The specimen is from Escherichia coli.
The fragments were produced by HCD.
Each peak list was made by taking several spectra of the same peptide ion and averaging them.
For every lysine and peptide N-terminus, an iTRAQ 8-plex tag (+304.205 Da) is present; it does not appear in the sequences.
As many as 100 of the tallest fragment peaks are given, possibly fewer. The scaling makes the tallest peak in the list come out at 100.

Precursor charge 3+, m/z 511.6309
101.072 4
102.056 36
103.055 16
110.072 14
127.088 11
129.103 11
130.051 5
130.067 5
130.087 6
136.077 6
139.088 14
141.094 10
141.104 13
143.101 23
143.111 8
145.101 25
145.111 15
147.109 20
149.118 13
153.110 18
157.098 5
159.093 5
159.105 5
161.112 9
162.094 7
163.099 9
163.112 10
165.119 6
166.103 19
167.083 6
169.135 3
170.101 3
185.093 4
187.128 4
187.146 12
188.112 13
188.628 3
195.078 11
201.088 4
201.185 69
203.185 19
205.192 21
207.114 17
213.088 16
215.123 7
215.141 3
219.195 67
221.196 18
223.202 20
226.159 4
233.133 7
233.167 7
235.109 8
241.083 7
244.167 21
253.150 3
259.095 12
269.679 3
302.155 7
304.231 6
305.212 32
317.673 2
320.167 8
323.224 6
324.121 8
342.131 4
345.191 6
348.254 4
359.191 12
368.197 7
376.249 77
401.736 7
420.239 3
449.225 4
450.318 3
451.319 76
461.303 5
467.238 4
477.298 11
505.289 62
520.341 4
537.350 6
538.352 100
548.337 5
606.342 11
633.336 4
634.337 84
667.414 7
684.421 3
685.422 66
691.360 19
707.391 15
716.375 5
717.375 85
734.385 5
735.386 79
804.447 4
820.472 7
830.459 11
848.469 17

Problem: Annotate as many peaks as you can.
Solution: 102.056 [imm E], 187.146 [int(TI-CO)], 207.114 [int(FS-CO)], 215.141 [int(TI)], 235.109 [int(FS)], 241.083 [int(EE-H2O)], 259.095 [int(EE)], 269.679 [y2++], 305.212 [whole tag], 348.254 [a1], 376.249 [b1], 451.319 [y1], 477.298 [a2], 505.289 [b2], 520.341 [y2-H2O], 538.352 [y2], 606.342 [a3], 634.337 [b3], 667.414 [y3-H2O], 685.422 [y3], 707.391 [a4], 717.375 [b4-H2O], 735.386 [b4], 820.472 [a5], 830.459 [b5-H2O], 848.469 [b5]

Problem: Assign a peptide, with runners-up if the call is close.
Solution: AEETIFSK
ID confidence: 0.99

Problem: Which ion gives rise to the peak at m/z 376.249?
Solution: The annotation at m/z 376.249 is b1, which stands for the first residue (A), charge 1+.

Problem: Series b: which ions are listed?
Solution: b1, b2, b3, b4 and b5.

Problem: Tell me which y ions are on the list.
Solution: y1, y2 and y3.

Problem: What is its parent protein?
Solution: Purine nucleoside phosphoramidase (hinT, P0ACE7), residues 2 to 9.